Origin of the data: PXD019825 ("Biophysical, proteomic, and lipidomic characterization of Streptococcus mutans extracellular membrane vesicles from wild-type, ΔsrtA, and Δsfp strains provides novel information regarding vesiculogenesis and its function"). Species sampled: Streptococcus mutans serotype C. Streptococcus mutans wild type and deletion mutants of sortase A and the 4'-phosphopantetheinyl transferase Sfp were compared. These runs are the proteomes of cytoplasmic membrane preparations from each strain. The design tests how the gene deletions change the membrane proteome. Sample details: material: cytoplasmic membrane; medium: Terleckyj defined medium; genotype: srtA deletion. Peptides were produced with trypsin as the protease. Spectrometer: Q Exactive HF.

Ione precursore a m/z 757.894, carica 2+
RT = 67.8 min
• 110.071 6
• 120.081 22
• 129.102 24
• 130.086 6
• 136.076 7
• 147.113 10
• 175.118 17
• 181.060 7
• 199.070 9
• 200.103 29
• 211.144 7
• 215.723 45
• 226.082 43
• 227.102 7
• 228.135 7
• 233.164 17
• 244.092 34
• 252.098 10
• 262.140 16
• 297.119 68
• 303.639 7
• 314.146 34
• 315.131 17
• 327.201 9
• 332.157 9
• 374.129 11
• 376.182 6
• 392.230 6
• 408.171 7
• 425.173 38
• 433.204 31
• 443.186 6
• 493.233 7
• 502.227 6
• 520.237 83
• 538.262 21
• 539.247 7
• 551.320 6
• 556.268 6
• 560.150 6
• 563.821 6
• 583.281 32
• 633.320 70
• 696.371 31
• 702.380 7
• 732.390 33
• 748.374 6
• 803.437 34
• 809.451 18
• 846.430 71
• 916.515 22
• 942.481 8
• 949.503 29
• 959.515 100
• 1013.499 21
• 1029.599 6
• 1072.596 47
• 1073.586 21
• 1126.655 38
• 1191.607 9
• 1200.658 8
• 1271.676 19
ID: ENAQLLNVISGNDK [very strong, 99%]
Modified residues: none
Formula: C63H107N19O24
Calculated mass: 1513.7736 Da
Share of listed intensity explained: 63%
Bond coverage: 12 of 13
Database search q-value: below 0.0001
Neutral mass: 1513.773 Da
Order not fixed by the main ion series: E1-N2
Matched peaks:
y9: 959.515
y5: 520.237
y8: 846.430
y6: 633.320
b3-H2O: 297.119
y10: 1072.596
b2-H2O: 226.082
b4-H2O: 425.173
int NAQ: 314.146
b2: 244.092
y7: 732.390
y4: 433.204
int AQ: 200.103
y1-H2O: 129.102
b5-H2O: 538.262
b3: 315.131
y2: 262.140
int SGND: 374.129
y1: 147.113
int LNV: 327.201
y9-NH3: 942.481
y11: 1200.658
b5-NH3: 539.247
int LN: 228.135
y5-H2O: 502.227
b5: 556.268
y3: 376.182
y1-NH3: 130.086
b4: 443.186